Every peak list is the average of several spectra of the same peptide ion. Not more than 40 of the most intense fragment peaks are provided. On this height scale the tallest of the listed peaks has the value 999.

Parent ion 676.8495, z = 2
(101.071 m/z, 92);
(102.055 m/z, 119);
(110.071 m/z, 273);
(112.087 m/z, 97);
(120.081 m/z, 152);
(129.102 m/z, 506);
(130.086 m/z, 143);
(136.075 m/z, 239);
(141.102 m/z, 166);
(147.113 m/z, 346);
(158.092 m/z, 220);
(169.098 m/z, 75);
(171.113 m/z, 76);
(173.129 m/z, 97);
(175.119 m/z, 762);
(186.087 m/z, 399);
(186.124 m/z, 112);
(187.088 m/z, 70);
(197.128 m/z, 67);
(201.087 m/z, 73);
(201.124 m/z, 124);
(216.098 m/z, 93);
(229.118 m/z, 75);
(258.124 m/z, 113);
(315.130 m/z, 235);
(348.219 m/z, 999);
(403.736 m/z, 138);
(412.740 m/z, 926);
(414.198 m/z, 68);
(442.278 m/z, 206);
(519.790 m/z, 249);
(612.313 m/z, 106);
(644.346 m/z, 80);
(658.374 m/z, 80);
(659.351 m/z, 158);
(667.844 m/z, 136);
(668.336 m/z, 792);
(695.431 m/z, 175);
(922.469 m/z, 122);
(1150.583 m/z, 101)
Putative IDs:
- NAEVDEPRPGLR (firm, 99%)
Molecular formula: C56H93N19O20
Share of listed intensity explained: 68%
Source protein: 3-mercaptopyruvate sulfurtransferase (sseA, P31142)
Protein positions: 181-192
Species: Escherichia coli
Residues the ladder does not order: N1-A2, P7-R8, P9-L11
Peaks accounted for: 175.119 y1; 442.278 y4; 695.431 y6; 348.219 y6^2; 412.740 y7^2; 519.790 y9^2; 186.087 b2; 315.130 b3; 414.198 b4; 403.736 y7-H2O^2; 922.469 y8-NH3; 1150.583 y10-NH3; 158.092 a2; 667.844 prec-H2O^2; 668.336 prec-NH3^2; 171.113 int(GL); 201.087 int(AE); 201.124 int(EV-CO); 229.118 int(EV); 102.055 immonium E; 112.087 immonium R-NH3; 187.088 b2 13C

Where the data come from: The sample material stems from Escherichia coli. Peptide fragmentation: HCD.